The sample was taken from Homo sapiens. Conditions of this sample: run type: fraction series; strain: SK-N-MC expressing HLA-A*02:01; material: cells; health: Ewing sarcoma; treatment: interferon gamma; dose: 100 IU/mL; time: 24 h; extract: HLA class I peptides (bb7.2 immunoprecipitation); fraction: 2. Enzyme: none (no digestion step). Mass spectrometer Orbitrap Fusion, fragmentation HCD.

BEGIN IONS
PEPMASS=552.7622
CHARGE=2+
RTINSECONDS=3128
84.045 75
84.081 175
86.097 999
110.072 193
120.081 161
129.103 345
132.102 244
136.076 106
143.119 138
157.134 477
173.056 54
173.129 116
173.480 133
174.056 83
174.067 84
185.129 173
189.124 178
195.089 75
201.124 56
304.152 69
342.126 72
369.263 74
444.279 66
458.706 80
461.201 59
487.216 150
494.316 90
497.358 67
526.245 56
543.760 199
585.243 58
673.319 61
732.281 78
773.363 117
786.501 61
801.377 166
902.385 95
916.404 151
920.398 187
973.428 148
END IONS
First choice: ALM[Oxidation]GHFQDGL
ID confidence: 0.99
Mods: oxidation on M3 | Theoretical neutral mass: 1103.5070 Da | Precursor error: +2.6 ppm | Cleavages seen: 7 of 9 | Protein: Apoptosis facilitator Bcl-2-like protein 14 (BCL2L14, Q9BZR8) | Residues: 232-241 | Observed mass: 1103.510 Da | Order not shown by the fragments: A1-L2, G4-H5
Assigned peaks: imm. Q-NH3 (84.045) | imm. L/I (86.097) | imm. H (110.072) | imm. F (120.081) | y1 (132.102) | a2 (157.134) | DG internal (173.056) | b2 (185.129) | y2 (189.124) | GH internal (195.089) | y3 (304.152) | M[Oxidation]GH internal (342.126) | b8 2+ (458.706) | b9 2+ (487.216) | b5 (526.245) | prec-H2O 2+ (543.760) | b6 (673.319) | y7 (773.363) | b7 (801.377) | y8-H2O (902.385) | b8 (916.404) | y8 (920.398) | b9 (973.428)